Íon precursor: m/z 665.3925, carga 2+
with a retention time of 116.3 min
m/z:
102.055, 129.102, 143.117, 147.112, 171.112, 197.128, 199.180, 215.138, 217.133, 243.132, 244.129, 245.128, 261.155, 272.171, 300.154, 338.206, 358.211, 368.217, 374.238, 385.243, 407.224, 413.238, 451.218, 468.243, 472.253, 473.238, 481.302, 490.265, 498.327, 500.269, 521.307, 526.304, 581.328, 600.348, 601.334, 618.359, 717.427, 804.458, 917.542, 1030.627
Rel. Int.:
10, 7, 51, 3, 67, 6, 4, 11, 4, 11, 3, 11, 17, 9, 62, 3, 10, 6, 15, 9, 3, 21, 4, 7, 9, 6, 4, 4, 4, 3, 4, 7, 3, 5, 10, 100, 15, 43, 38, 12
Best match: GLEILSVPFLNK
ID confidence: 0.99
PTMs: none
Formula: C63H104N14O17
Monoisotopic mass: 1328.7704 Da
Mass error: +0.0 ppm
Explained intensity: 88%
Backbone bonds with an ion: 10 of 11
Protein match: Malate dehydrogenase (BATR1942_12745, A0ABM5M063)
Measured neutral mass: 1328.770 Da
Stretches of unproven order: G1-L2
Explained peaks: 147.112 is y1, 261.155 is y2, 374.238 is y3, 521.307 is y4, 618.359 is y5, 717.427 is y6, 804.458 is y7, 917.542 is y8, 1030.627 is y9, 171.112 is b2, 300.154 is b3, 413.238 is b4, 129.102 is y1-H2O, 244.129 is y2-NH3, 601.334 is y5-NH3, 143.117 is a2, 385.243 is a4, 197.128 is VP internal, 215.138 is LE-CO internal, 217.133 is PF-CO internal, 243.132 is LE internal, 245.128 is PF internal, 358.211 is PFL internal, 472.253 is PFLN internal, 102.055 is Imm-E

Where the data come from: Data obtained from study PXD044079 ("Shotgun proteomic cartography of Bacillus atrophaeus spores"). The sample was sourced from Bacillus atrophaeus ATCC 9372. Recorded for this sample: strain: ATCC 9372; material: spores; extract: SDS-PAGE single band, trypsin digest. Protein cleavage by trypsin. Which instrument? Q Exactive HF.